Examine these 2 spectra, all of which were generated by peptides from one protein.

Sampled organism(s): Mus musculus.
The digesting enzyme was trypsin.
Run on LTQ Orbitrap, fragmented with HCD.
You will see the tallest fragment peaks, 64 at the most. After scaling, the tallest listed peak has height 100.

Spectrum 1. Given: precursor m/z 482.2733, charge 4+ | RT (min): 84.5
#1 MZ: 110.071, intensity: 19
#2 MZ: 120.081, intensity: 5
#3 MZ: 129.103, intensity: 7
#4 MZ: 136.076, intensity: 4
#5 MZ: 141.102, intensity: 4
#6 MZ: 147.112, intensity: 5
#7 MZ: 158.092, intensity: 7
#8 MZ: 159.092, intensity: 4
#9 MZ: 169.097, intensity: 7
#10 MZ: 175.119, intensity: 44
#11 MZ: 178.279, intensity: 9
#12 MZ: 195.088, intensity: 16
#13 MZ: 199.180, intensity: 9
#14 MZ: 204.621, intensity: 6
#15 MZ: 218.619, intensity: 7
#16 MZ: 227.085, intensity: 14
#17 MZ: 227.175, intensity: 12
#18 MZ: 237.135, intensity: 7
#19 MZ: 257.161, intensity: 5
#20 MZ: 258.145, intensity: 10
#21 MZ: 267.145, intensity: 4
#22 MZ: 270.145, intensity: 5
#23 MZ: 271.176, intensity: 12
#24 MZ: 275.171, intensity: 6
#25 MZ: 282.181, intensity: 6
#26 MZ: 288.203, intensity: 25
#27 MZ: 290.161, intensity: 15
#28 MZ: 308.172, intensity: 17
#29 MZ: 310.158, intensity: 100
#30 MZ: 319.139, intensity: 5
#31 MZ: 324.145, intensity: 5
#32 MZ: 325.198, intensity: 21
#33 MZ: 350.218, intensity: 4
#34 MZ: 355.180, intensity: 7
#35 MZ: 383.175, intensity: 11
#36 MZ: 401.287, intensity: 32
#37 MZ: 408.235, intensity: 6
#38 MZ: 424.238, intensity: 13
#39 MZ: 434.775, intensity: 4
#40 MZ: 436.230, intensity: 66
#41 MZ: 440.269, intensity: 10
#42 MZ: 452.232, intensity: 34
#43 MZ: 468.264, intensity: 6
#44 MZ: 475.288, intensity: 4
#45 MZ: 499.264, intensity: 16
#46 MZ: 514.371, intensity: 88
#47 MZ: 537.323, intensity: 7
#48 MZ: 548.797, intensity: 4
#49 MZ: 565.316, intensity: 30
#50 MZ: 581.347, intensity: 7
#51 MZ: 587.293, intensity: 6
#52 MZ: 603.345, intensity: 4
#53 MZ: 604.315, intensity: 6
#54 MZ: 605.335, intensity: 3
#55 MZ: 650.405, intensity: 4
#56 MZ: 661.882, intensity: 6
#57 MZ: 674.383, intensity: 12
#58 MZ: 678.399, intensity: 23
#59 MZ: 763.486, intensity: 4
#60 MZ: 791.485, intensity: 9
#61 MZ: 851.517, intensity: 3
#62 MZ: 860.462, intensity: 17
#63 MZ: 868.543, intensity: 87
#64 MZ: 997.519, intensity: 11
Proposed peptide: HGLQPALLVHWAQSLQK
Estimated probability: 99%
Runners-up: none
Ions assigned: 436.230 b4, 110.071 imm(H), 860.462 y7, 308.172 b3, 499.264 y8^2, 195.088 b2, 290.161 b3-H2O, 674.383 y6, 997.519 y8, 258.145 y2-NH3, 129.103 y1-H2O, 218.619 b4^2, 408.235 a4, 282.181 internal PAL, 661.882 y11^2, 604.315 b6, 275.171 y2, 587.293 b6-NH3, 147.112 y1, 257.161 y2-H2O, 548.797 y9^2, 350.218 internal LVH, 475.288 y4, 267.145 b5^2, 603.345 y5, 159.092 imm(W), 605.335 y10^2

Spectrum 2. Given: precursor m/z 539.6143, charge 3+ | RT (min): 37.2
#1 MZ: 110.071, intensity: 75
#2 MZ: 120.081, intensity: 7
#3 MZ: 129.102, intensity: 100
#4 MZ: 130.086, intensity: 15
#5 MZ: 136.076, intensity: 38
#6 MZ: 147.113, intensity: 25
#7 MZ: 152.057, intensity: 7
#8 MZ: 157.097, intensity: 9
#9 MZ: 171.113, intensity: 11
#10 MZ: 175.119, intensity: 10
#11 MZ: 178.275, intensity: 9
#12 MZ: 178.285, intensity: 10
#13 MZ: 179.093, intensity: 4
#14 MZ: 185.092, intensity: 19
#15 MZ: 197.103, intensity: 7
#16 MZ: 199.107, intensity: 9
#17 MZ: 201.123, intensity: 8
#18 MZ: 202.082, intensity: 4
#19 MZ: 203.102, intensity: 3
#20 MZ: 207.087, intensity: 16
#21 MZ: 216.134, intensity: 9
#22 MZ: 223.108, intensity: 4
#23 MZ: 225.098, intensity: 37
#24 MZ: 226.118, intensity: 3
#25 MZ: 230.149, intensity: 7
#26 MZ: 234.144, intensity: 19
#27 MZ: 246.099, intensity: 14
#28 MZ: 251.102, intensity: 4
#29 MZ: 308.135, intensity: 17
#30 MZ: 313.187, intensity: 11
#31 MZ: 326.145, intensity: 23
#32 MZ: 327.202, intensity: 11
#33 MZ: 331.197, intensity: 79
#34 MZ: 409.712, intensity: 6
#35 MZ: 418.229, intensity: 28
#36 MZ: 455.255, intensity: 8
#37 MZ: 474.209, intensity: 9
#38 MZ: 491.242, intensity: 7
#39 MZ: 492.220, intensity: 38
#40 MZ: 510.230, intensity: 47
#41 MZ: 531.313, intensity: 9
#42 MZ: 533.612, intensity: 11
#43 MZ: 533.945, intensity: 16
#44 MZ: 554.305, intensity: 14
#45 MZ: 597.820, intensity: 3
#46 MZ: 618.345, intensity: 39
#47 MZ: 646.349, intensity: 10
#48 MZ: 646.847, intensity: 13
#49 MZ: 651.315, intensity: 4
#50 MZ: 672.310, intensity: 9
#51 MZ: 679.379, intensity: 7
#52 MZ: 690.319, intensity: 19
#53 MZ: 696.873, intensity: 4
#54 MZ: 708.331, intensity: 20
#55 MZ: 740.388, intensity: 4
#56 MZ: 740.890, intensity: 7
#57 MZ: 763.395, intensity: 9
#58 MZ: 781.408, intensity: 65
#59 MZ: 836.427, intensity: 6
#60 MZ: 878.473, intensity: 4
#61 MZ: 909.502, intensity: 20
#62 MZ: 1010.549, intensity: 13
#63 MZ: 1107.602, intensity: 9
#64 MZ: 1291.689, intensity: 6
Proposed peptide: HSTPSPTKYSLSPSK
Estimated probability: 99%
Runners-up: none
Ions assigned: 129.102 y1-H2O, 331.197 y3, 110.071 imm(H), 781.408 y7, 510.230 b5, 618.345 y6, 492.220 b5-H2O, 136.076 imm(Y), 225.098 b2, 418.229 y4, 147.113 y1, 326.145 b3, 708.331 b7, 909.502 y8, 185.092 internal PS, 690.319 b7-H2O, 234.144 y2, 308.135 b3-H2O, 207.087 b2-H2O, 533.945 parent-H2O^3 13C, 130.086 y1-NH3, 554.305 y10^2, 1010.549 y9, 646.847 y12^2 13C, 171.113 internal TP-CO, 313.187 y3-H2O, 533.612 parent-H2O^3, 327.202 internal PTK, 646.349 y12^2, 199.107 internal TP, 1107.602 y10, 216.134 y2-H2O, 157.097 y3-H2O^2, 531.313 y5, 763.395 y7-H2O, 455.255 y8^2, 201.123 internal SL, 491.242 b9-H2O^2, 230.149 internal TK, 197.103 a2, 836.427 b8, 1291.689 y12, 409.712 b8-H2O^2, 251.102 internal YS, 696.873 y13^2, 223.108 internal YS-CO, 740.388 y14^2, 597.820 y11^2

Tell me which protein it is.
E3 SUMO-protein ligase RanBP2 (Ranbp2, Q9ERU9).